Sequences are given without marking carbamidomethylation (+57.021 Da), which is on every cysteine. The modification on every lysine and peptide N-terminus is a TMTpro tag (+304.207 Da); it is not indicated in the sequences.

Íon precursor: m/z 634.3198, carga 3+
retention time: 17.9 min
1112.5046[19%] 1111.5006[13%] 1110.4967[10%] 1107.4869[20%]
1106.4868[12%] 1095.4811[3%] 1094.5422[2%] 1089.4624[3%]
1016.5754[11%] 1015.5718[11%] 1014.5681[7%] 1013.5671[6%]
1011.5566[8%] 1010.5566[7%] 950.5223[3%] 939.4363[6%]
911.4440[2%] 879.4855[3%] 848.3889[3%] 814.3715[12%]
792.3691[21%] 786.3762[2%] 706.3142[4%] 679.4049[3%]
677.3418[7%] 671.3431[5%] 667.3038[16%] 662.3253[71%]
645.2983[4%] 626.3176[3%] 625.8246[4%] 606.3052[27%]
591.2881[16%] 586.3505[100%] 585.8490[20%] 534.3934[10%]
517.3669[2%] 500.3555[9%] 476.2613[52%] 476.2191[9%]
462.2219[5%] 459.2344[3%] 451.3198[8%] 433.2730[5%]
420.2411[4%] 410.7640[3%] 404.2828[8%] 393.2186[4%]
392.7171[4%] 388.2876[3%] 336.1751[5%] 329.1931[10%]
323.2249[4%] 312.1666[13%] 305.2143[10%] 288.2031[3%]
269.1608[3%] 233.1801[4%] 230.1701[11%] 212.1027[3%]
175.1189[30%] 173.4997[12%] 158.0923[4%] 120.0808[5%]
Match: SCDFHAAENNK, 0.90
Modifications: only the fixed ones | Mass error: -1.0 ppm | Explained intensity: 10% | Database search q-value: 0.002 | Precursor neutral mass: 1899.938 Da
What each peak is:
1112.5046[19%](?) 1111.5006[13%](?) 1110.4967[10%](?) 1107.4869[20%](?)
1106.4868[12%](?) 1095.4811[3%](?) 1094.5422[2%](?) 1089.4624[3%](?)
1016.5754[11%](?) 1015.5718[11%](?) 1014.5681[7%](?) 1013.5671[6%](?)
1011.5566[8%](?) 1010.5566[7%](?) 950.5223[3%](y6+) 939.4363[6%](?)
911.4440[2%](?) 879.4855[3%](y5+) 848.3889[3%](?) 814.3715[12%](b4+)
792.3691[21%](?) 786.3762[2%](a4+) 706.3142[4%](?) 679.4049[3%](y3+)
677.3418[7%](?) 671.3431[5%](?) 667.3038[16%](b3+) 662.3253[71%](?)
645.2983[4%](?) 626.3176[3%](?) 625.8246[4%](?) 606.3052[27%](?)
591.2881[16%](?) 586.3505[100%](?) 585.8490[20%](?) 534.3934[10%](?)
517.3669[2%](?) 500.3555[9%](?) 476.2613[52%](?) 476.2191[9%](b5++)
462.2219[5%](?) 459.2344[3%](?) 451.3198[8%](y1+) 433.2730[5%](?)
420.2411[4%](?) 410.7640[3%](?) 404.2828[8%](?) 393.2186[4%](?)
392.7171[4%](?) 388.2876[3%](?) 336.1751[5%](?) 329.1931[10%](?)
323.2249[4%](?) 312.1666[13%](?) 305.2143[10%](cleaved tag) 288.2031[3%](?)
269.1608[3%](?) 233.1801[4%](?) 230.1701[11%](?) 212.1027[3%](?)
175.1189[30%](?) 173.4997[12%](?) 158.0923[4%](?) 120.0808[5%](imm. F)

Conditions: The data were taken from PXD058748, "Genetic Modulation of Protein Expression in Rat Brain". This one is from Rattus norvegicus. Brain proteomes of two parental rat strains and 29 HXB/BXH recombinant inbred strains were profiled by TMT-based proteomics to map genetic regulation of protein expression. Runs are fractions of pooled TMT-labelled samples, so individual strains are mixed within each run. Sample conditions: material: whole brain. enzyme=trypsin. Measured on Orbitrap Fusion (HCD).